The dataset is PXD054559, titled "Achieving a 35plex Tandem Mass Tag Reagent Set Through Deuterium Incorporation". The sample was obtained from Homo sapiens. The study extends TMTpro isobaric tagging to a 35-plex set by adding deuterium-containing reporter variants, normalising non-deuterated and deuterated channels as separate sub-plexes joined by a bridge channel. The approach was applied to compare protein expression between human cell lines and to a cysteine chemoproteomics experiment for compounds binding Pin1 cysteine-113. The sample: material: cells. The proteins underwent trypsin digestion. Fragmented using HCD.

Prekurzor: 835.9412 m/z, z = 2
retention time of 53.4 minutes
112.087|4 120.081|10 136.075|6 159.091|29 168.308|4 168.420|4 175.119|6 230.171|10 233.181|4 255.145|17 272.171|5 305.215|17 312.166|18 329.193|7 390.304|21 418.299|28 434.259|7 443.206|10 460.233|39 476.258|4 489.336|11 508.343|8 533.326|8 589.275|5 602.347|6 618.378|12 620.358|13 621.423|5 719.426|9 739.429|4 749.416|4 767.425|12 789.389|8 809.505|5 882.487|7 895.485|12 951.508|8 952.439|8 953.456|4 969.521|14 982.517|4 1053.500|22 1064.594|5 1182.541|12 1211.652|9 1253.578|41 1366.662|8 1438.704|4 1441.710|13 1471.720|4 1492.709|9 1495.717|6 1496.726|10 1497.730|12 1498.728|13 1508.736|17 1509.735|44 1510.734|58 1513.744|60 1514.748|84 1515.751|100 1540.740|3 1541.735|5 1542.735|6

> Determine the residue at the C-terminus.
Arginine, R.

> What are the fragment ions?
  175.12 y1+
  272.17 y2+
  329.19 y3+
  460.23 y4+
  589.28 y5+
  789.39 y7+
  1053.50 y9+
  1182.54 y10+
  1253.58 y11+
  418.30 b1+
  489.34 b2+
  618.38 b3+
  719.43 b4+
  882.49 b5+
  969.52 b6+
  1211.65 b8+
  255.15 y2-NH3+
  312.17 y3-NH3+
  443.21 y4-NH3+
  951.51 b6-H2O+
  1064.59 b7-H2O+
  390.30 a1+
  112.09 Imm-R-NH3
  136.08 Imm-Y
  305.22 whole tag

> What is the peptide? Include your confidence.
[TMTpro]-IAETYSIEMGPR
Estimated confidence: confident

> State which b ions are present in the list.
b1, b2, b3, b4, b5, b6 and b8.

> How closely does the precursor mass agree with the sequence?
Theory gives m/z 835.9408; the error is then +0.5 ppm.